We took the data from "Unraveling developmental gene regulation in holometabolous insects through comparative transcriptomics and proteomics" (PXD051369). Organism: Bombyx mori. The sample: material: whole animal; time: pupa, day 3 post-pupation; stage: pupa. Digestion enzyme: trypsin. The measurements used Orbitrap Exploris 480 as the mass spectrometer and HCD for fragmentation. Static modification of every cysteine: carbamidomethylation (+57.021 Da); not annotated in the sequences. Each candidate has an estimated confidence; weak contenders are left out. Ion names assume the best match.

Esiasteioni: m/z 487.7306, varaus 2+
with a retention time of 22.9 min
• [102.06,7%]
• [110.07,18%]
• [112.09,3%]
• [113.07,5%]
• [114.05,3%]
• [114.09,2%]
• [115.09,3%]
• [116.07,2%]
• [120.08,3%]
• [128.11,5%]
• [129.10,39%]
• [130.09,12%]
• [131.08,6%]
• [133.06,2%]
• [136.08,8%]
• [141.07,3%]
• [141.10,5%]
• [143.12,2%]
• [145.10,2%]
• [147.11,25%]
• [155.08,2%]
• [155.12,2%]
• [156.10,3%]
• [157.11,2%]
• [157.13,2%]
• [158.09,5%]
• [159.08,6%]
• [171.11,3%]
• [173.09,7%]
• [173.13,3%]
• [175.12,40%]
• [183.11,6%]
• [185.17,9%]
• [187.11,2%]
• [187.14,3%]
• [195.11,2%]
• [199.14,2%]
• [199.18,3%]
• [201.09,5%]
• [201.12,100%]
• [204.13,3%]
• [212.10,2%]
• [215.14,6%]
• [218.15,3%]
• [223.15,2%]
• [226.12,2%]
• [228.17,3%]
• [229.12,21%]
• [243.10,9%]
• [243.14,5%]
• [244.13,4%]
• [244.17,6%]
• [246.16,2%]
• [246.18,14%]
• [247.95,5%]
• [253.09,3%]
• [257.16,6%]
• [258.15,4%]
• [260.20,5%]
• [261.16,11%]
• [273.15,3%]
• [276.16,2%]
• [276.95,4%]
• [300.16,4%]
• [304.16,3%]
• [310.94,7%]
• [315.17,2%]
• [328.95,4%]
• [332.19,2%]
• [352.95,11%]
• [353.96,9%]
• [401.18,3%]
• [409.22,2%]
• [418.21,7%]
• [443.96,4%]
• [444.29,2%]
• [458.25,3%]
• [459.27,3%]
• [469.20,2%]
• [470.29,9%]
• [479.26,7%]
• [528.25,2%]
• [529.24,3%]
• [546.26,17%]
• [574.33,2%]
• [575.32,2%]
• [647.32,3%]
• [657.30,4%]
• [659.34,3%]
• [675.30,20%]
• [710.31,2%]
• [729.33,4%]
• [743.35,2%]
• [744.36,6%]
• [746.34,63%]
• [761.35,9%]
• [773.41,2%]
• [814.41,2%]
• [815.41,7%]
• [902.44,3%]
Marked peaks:
imm. E: 102.06
imm. R-17: 112.09
y1-18: 157.11
y1-17: 158.09
int AE-28: 173.09
y1: 175.12
int AE: 201.09
a2: 201.12
b2: 229.12
b3: 300.16
y2: 304.16
y3-17: 401.18
y3: 418.21
y4-18: 528.25
y4-17: 529.24
y4: 546.26
y5-18: 657.30
y5: 675.30
y6: 746.34
Shortlist:
  DIAEQNER - very high, 99%
Mods: none
Elemental formula: C38H63N13O17
Theoretical neutral mass: 973.4465 Da
Error: +0.2 ppm
Intensity explained: 44%
Cleavages seen: 6 of 7
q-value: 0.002
Protein's organism: Bombyx mori
Order taken from the database: D1-I2